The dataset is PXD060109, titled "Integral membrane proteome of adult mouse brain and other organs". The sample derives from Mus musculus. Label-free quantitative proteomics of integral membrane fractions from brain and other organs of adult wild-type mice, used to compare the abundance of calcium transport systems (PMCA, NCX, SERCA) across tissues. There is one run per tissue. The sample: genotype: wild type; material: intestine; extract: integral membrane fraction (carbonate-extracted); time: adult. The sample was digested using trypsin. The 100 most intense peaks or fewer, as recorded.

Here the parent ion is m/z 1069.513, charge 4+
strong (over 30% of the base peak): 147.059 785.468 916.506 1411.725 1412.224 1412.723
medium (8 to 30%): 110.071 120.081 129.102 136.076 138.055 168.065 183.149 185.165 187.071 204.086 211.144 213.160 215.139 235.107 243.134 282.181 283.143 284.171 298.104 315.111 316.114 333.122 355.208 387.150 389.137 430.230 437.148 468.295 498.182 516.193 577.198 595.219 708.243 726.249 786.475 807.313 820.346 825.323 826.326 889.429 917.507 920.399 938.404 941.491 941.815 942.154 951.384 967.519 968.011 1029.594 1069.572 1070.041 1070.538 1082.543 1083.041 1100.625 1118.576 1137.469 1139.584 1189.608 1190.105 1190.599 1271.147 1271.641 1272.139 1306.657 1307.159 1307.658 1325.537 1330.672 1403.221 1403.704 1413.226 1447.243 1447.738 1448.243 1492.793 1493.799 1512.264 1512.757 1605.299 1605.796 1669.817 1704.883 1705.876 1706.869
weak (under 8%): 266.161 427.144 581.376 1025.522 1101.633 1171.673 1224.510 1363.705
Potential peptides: {"DFC[+71.0371]GTMVIEGEEAPIAYTLDDTKPDGTYAAIMGFILAHK": 0.90}
Mods: propionamide on C3
Elemental formula: C191H292N44O61S3
Calculated mass: 4274.0262 Da
Explained intensity: 74%
Backbone bonds with an ion: 23 of 38
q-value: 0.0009
From protein: Amine oxidase [flavin-containing] B (Maob, Q8BW75)
Position in protein: 310-348
Observed mass: 4274.023 Da
Order not shown by the fragments: D1-C3, G4-T5, E9-E12, P14-I15, T18-L19, T22-K23, P24-D25, G26-Y28, G33-F34, H38-K39
Annotation:
ion	m/z
imm H	110.071
imm F	120.081
y1-H2O	129.102
imm Y	136.076
int(PI-CO)	183.149
int(VI-CO)	185.165
int(EG)	187.071
int(PI)	211.144
int(VI)	213.160
int(TL)	215.139
a2	235.107
int(IE)	243.134
y2-H2O	266.161
int(API)	282.181
y2	284.171
int(EGE-H2O)	298.104
int(C[+71.0371]GT-H2O)	315.111
int(EGE)	316.114
int(C[+71.0371]GT)	333.122
y3	355.208
int(GEEA)	387.150
b3	437.148
y4	468.295
y5	581.376
b5	595.219
b6-H2O	708.243
b6	726.249
y7	785.468
y7 isotope	786.475
b7-H2O	807.313
b7	825.323
b7 isotope	826.326
y8	916.506
y8 isotope	917.507
b8-H2O	920.399
b8	938.404
y26³⁺	941.491
y18²⁺	967.519
y9	1029.594
y20²⁺	1082.543
y20²⁺ isotope	1083.041
y10	1100.625
y10 isotope	1101.633
y11	1171.673
y22²⁺	1189.608
y22²⁺ isotope	1190.105
y22²⁺ 2nd isotope	1190.599
y23²⁺	1271.147
y23²⁺ isotope	1271.641
y23²⁺ 2nd isotope	1272.139
y24²⁺	1306.657
y24²⁺ isotope	1307.159
y24²⁺ 2nd isotope	1307.658
y26-NH3²⁺	1403.221
y26²⁺	1411.725
y26²⁺ isotope	1412.224
y26²⁺ 2nd isotope	1412.723
y26²⁺ 3rd isotope	1413.226
y27²⁺	1447.243
y27²⁺ isotope	1447.738
y27²⁺ 2nd isotope	1448.243
y14	1492.793
y14 isotope	1493.799
y16	1704.883
y16 isotope	1705.876
y16 2nd isotope	1706.869